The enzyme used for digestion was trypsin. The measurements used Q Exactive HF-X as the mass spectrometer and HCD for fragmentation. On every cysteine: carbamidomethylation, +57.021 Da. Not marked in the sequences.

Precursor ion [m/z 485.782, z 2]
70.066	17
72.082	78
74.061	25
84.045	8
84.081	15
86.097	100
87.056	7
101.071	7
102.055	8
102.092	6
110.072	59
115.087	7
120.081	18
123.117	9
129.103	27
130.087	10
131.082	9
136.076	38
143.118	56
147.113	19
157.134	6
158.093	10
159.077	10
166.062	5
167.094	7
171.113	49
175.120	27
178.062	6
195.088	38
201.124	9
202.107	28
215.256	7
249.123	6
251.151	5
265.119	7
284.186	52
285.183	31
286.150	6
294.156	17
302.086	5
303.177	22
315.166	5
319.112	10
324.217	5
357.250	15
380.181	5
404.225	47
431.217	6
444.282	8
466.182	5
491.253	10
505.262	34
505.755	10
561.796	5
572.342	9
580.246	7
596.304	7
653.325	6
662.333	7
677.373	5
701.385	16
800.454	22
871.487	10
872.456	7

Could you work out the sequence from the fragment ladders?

The precursor appears at m/z 485.782 with charge 2+; its neutral mass is 969.549 Da.

Stepping through the y ions from the C-terminus, beginning from water plus a proton (19.018):
y1 147.113: +128.095 = K
y3 357.250: +210.137 = possibly L/I + P (order not shown)
y4 444.282: +87.032 = S
y5 572.342: +128.060 = Q
y6 701.385: +129.043 = E
y7 800.454: +99.069 = V
y8 871.487: +71.033 = A
The gap from the last y ion to the whole peptide (MH+) is 99.07, which corresponds to V

That gives VAVEQS(210.137 Da)K; these steps do not settle the rest.

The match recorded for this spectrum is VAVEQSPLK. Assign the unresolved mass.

210.137 = PL (calculated 210.137)
Whole peptide: calculated 969.549 Da, measured 969.549.

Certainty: confident
Fragment matches:
* 147.113 = y1
* 357.250 = y3
* 444.282 = y4
* 572.342 = y5
* 701.385 = y6
* 800.454 = y7
* 871.487 = y8
* 171.113 = b2
* 129.103 = y1-H2O
* 130.087 = y1-NH3
* 596.304 = b6-H2O
* 143.118 = a2
* 70.066 = immonium P
* 72.082 = immonium V
* 84.045 = immonium E-H2O
* 84.081 = immonium K-NH3
* 86.097 = immonium L/I
* 101.071 = immonium Q
* 102.055 = immonium E
Probable co-eluting peptide: GHVHAQELHLSNLTTGAR [z=4] - y1 175.120, b2 195.088, b3 294.156, y3 303.177, y4 404.225, b4 431.217